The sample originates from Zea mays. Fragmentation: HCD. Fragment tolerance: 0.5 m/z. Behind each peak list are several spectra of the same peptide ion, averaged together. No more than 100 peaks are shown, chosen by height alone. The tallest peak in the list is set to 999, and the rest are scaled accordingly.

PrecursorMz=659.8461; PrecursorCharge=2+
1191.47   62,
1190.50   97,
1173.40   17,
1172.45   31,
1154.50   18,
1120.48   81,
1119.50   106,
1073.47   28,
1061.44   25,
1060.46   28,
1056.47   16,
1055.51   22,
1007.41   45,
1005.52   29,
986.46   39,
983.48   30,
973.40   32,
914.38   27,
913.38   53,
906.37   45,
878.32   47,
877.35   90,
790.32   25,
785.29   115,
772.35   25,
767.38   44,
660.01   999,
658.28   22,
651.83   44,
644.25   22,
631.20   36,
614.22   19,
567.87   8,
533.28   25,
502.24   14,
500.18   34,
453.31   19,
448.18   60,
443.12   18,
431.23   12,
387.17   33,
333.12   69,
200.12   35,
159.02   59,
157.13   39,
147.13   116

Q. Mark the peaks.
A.
- y1, 147.13
- y3, 333.12
- y4, 448.18
- y7, 790.32
- y8, 877.35
- y10, 1119.50
- y11, 1190.50
- b2, 200.12
- b7, 772.35
- b9, 986.46
- b10, 1073.47
- b11, 1172.45
- y4-NH3, 431.23
- y6-NH3, 644.25
- b10-H2O, 1055.51
- b11-H2O, 1154.50
- prec-NH3^2, 651.83
- y8 iso1, 878.32
- y10 iso1, 1120.48
- b11 iso1, 1173.40
- y11 iso1, 1191.47

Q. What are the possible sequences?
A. KALESENVDSVK
P(correct): 99%
Other possibilities: none

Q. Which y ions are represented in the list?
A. y1, y3, y4, y7, y8, y10 and y11.